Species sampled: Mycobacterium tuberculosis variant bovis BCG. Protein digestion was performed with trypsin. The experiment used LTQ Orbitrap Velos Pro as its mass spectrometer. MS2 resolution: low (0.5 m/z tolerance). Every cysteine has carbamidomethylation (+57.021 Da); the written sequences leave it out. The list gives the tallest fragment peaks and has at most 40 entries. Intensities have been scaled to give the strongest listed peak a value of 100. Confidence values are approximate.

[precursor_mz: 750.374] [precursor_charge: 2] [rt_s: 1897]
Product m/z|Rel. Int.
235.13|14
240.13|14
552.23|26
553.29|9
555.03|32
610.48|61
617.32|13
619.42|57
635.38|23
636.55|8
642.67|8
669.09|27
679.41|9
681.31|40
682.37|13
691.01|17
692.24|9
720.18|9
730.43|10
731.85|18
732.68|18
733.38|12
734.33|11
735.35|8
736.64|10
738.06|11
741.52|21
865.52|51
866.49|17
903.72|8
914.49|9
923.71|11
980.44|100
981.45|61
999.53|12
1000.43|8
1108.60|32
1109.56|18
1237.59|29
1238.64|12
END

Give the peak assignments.
552.23 -> y4; 681.31 -> y5 +E; 865.52 -> y7 +IA; 980.44 -> y8 +D; 1108.60 -> y9 +K; 555.03 -> y9 2+; 1237.59 -> y10 +E; 619.42 -> y10 2+; 669.09 -> y11 2+ +V; 635.38 -> b5; 610.48 -> y10-H2O 2+; 617.32 -> b5-H2O; 730.43 -> b6-H2O; 235.13 -> a2; 741.52 -> prec-H2O 2+; 553.29 -> y4 isotope; 636.55 -> b5 isotope; 682.37 -> y5 isotope; 866.49 -> y7 isotope; 981.45 -> y8 isotope; 1109.56 -> y9 isotope; 1238.64 -> y10 isotope

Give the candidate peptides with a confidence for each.
YVEKDIAEEFTR (99%)

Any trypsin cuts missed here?
Missed sites: 1, after K4.

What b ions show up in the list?
b5.

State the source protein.
Putative succinate-semialdehyde dehydrogenase [NADP(+)] 2 (gabD2, P9WNX7), residues 295 to 306.